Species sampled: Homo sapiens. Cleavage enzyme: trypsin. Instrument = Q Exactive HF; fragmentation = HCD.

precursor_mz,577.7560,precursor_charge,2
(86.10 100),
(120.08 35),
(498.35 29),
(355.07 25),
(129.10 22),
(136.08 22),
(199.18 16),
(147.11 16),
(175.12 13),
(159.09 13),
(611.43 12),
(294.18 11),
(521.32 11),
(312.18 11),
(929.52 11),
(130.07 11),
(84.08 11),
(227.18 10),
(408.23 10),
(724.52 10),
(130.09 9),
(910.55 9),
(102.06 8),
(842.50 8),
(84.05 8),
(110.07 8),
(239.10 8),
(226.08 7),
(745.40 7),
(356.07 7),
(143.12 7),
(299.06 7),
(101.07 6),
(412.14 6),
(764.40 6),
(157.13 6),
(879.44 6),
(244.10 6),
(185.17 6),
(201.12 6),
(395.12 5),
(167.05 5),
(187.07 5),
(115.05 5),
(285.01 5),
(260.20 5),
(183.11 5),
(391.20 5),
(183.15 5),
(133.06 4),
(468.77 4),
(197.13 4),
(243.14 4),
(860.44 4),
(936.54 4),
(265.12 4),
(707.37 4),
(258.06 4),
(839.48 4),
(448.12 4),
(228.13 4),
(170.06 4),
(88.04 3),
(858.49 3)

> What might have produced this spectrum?
[+27.9949]-SC[+57.0215]DGWLNFK 90%

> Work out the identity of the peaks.
y(1) (147.11) | y(2) (294.18) | y(3) (408.23) | y(4) (521.32) | y(6) (764.40) | y(7) (879.44) | b(4) (448.12) | y(1)-18 (129.10) | y(1)-17 (130.09) | y(3)-17 (391.20) | b(2)-18 (258.06) | a(1) (88.04) | imm(K-17) (84.08) | imm(L/I) (86.10) | imm(F) (120.08) | imm(W) (159.09)

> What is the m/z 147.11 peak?
m/z 147.11 is labelled y(1), which refers to the last residue (K), charge 1+.